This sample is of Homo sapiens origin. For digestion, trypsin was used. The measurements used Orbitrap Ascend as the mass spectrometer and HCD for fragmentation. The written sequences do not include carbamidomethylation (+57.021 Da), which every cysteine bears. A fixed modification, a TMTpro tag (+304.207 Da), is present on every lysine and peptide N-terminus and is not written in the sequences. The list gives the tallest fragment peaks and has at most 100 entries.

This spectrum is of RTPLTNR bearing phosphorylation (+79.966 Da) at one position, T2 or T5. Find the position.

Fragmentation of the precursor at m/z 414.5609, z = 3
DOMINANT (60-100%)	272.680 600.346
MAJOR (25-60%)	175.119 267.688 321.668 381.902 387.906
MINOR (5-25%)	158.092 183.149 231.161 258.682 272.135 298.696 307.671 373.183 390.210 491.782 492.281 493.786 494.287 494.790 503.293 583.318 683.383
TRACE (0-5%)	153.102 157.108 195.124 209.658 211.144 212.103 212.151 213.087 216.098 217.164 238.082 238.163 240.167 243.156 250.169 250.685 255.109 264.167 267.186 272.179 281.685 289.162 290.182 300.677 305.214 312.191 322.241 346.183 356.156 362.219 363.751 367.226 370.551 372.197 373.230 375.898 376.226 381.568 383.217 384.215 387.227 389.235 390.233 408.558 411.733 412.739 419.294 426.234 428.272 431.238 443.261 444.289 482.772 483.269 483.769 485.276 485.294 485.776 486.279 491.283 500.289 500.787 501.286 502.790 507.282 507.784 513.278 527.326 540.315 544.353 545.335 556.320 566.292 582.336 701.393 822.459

Localized to T2: RT(ph)PLTNR. b2^2 at 321.668, y3 at 390.210 and y5 at 600.346 can be explained by T2 but not by T5.

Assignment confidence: 99%
Matched peaks: 157.108 is y1-18 | 158.092 is y1-17 | 175.119 is y1 | 183.149 is int(PL-28) | 211.144 is int(PL) | 216.098 is int(TN) | 231.161 is b1^2 | 272.135 is y2-17 | 272.680 is b2-98^2 | 289.162 is y2 | 300.677 is y5^2 | 305.214 is intact tag | 312.191 is int(PLT) | 321.668 is b2^2 | 372.197 is y3-18 | 373.183 is y3-17 | 381.902 is precursor-98^3 | 390.210 is y3 | 408.558 is precursor-18^3 | 426.234 is int(PLTN) | 428.272 is b5-98^2 | 485.294 is b6-98^2 | 503.293 is y4 | 544.353 is b2-98 | 582.336 is y5-18 | 583.318 is y5-17 | 600.346 is y5 | 683.383 is y6-98